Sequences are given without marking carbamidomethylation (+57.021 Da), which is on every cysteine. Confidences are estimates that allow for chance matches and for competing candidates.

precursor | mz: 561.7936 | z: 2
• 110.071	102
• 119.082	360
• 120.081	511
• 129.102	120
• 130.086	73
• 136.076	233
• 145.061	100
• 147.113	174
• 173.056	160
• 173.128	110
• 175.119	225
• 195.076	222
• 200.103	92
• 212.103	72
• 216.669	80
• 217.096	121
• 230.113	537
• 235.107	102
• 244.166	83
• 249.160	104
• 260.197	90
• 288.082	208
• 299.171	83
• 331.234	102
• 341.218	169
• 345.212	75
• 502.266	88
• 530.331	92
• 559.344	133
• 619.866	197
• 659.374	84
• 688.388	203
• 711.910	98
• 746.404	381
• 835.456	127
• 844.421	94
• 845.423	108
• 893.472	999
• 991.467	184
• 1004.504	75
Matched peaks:
- y1 +R, 175.12
- y4 +ELI, 530.33
- y5 +E, 659.37
- y6 +S, 746.40
- y7 +F, 893.47
- b2 +TQ, 230.11
- y8-NH3, 1004.50
- y8-H2O^2+, 502.27
- b2-H2O, 212.10
- int FS-H2O, 217.10
- int FS, 235.11
- imm(F), 120.08
Top candidate: TQFSEELIR 0.99
Modifications: none | Calculated mass: 1121.5717 Da | Share of listed intensity explained: 46% | Cleavages seen: 5 of 8 | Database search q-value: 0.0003 | Order taken from the database: T1-Q2, E6-I8
Further peaks fit a co-eluting peptide: DGDFEEVALK (2+), giving y1 147.11, b2 173.06, y2 260.20, b3 288.08, y3 331.23, y5 559.34, y6 688.39, y7 835.46

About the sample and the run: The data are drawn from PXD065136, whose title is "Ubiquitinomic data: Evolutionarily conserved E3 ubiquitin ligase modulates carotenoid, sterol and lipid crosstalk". Taxon: Phaffia rhodozyma. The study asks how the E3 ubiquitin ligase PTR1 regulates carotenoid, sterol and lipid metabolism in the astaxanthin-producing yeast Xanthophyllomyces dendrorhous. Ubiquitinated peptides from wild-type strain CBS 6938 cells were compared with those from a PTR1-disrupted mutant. Sample conditions: strain: CBS 6938; material: cells; time: 12 h culture; extract: K-ε-GG ubiquitin remnant peptide enrichment. The proteins were cleaved with trypsin. Fragmentation: HCD; instrument: Q Exactive HF-X.